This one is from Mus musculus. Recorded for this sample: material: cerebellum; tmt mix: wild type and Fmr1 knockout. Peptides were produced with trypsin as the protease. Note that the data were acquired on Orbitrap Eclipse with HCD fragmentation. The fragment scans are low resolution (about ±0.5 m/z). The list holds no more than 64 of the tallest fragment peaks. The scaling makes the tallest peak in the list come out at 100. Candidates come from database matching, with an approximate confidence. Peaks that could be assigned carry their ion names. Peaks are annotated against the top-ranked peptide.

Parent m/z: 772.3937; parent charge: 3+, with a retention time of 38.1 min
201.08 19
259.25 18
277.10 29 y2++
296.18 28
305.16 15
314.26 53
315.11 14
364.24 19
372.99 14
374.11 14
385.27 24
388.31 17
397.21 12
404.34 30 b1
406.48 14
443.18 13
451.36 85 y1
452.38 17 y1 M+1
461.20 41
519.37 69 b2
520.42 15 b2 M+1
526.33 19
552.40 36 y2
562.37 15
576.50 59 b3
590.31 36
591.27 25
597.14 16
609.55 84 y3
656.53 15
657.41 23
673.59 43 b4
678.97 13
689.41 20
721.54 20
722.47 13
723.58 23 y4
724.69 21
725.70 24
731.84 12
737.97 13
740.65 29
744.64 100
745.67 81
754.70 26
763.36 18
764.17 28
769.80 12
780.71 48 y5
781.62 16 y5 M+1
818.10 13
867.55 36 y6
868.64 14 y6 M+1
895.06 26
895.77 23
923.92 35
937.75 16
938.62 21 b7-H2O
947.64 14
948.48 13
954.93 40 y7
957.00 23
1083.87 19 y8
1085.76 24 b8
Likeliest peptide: (+304.21)-VDGPVPSEM(+15.99)ESSGNGTK(+304.21) (prob. 99%)
Mods: a TMTpro tag on the N-terminus, oxidation on M9 and a TMTpro tag on K17 | Formula: C84[13C]14H161N21[15N]4O36S | Monoisotopic mass: 2314.1608 Da | Mass error: -0.7 ppm | Order taken from the database: V5-E8